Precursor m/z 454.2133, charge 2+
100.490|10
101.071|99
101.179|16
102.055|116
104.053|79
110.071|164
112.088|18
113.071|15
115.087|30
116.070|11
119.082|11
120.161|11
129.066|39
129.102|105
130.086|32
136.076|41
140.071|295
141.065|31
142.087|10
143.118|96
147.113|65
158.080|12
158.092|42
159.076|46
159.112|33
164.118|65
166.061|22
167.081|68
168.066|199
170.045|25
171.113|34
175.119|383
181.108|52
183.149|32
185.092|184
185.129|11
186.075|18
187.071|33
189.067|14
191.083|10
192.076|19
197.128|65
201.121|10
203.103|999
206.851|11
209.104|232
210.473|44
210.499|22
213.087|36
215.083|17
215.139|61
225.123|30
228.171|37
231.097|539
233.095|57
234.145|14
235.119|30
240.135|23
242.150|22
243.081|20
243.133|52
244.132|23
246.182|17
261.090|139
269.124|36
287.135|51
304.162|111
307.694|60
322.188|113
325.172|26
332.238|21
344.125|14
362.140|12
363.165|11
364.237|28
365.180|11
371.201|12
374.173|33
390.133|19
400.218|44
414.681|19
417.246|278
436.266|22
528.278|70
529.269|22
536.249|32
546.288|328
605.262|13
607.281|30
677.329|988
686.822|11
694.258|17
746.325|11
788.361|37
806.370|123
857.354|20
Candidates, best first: {"TEMEIER": "99%"}
Theoretical neutral mass: 906.4117 Da
Error: +0.4 ppm
Matched intensity: 61%
Cleavages seen: 6 of 6
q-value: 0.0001
Species: Bacillus subtilis
Measured neutral mass: 906.412 Da
Residues the ladder does not order: none
Ions assigned:
175.12  y1
304.16  y2
417.25  y3
546.29  y4
677.33  y5
806.37  y6
231.10  b2
362.14  b3
158.09  y1-NH3
287.14  y2-NH3
400.22  y3-NH3
528.28  y4-H2O
788.36  y6-H2O
213.09  b2-H2O
344.13  b3-H2O
203.10  a2
215.14  int EI-CO
225.12  int EI-H2O
233.10  int EM-CO
243.08  int EM-H2O
243.13  int EI
261.09  int EM
374.17  int MEI
390.13  int EME
102.06  imm E
104.05  imm M
112.09  imm R-NH3

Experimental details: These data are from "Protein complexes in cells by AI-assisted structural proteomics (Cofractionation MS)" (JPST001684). The sample material stems from Bacillus subtilis subsp. subtilis str. 168. Sample conditions: strain: 168. The proteins underwent trypsin digestion. The instrument was Q Exactive.